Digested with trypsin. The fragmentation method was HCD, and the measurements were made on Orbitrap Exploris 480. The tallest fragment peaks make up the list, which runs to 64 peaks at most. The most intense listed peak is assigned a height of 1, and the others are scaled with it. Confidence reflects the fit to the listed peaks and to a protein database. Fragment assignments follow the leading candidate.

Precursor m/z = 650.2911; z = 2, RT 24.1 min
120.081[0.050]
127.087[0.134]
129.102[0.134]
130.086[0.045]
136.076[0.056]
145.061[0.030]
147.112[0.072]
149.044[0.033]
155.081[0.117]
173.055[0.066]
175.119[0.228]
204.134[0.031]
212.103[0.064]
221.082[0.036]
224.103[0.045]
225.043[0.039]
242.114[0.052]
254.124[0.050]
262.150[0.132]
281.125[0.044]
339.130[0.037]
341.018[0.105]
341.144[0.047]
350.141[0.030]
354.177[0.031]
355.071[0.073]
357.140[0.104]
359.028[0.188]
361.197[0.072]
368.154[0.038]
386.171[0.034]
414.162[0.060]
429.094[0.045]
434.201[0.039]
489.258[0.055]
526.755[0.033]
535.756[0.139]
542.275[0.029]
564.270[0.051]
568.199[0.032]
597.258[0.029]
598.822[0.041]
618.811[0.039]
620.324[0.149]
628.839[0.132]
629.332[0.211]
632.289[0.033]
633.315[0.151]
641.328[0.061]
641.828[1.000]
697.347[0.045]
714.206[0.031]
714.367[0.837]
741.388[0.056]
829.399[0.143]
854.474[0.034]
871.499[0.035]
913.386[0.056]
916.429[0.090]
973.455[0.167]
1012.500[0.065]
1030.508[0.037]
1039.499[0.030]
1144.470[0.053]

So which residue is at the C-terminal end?
R (arginine).

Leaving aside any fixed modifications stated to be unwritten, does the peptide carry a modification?
No reportable modification.

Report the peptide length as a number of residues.
12 residues.

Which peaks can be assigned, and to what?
[(714.367, "y5+"), (175.119, "y1+"), (973.455, "y8+"), (829.399, "y6+"), (535.756, "y9++"), (357.140, "int PGSD"), (916.429, "y7+"), (361.197, "y2+"), (173.055, "b2+"), (212.103, "int GPG"), (489.258, "y3+"), (242.114, "int PGS"), (564.270, "y10++"), (341.144, "int DPQ"), (224.103, "int PGS-H2O"), (697.347, "y5-NH3+"), (526.755, "y9-H2O++"), (568.199, "b7-H2O+"), (354.177, "int PQQ"), (145.061, "a2+")]

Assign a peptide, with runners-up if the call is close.
GDGPGSDPQQWR 99%

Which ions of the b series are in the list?
b2.

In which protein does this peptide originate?
(thale cress) hypothetical protein (AT9943_LOCUS17223, A0A7G2F2E7), residues 328 to 339 (other genes whose proteins hold it: 4).